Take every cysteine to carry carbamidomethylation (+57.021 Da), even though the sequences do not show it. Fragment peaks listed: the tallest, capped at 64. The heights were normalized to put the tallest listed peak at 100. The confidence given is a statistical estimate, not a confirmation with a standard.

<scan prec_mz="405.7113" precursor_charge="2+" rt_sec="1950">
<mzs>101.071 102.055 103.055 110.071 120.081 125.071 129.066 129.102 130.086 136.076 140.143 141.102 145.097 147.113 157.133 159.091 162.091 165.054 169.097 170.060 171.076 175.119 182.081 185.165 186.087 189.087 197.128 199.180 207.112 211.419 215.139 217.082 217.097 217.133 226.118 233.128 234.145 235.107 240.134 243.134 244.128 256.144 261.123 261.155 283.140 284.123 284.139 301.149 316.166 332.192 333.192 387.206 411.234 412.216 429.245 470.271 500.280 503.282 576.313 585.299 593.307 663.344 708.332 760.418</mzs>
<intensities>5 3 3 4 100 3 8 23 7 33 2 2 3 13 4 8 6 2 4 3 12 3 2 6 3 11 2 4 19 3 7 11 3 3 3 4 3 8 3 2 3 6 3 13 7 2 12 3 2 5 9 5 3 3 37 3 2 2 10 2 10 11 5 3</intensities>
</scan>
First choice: FSFPANK, probability 99%
PTMs: none
Precursor error: +1.1 ppm
Backbone bonds with an ion: 6 of 6
From protein: Major vault protein (LOC116290889, A0A6P8HMK9)
Location: 643-649
Neutral mass: 809.408 Da
Residues the ladder does not order: none
Fragment ions: 120.081 = imm F, 129.102 = y1-H2O, 130.086 = y1-NH3, 141.102 = int(PA-CO), 147.113 = y1, 169.097 = int(PA), 186.087 = int(AN), 207.112 = a2, 217.097 = b2-H2O, 235.107 = b2, 244.128 = y2-NH3, 261.155 = y2, 283.140 = int(PAN), 316.166 = int(FPA), 332.192 = y3, 411.234 = y4-H2O, 412.216 = y4-NH3, 429.245 = y4, 576.313 = y5, 663.344 = y6

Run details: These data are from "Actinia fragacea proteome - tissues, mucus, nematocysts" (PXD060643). Material from Actinia fragacea was analysed. The sample: material: nematocysts; extract: SDT buffer protein extract, trypsin digest. The digest was prepared with trypsin. Data acquired on Q Exactive HF.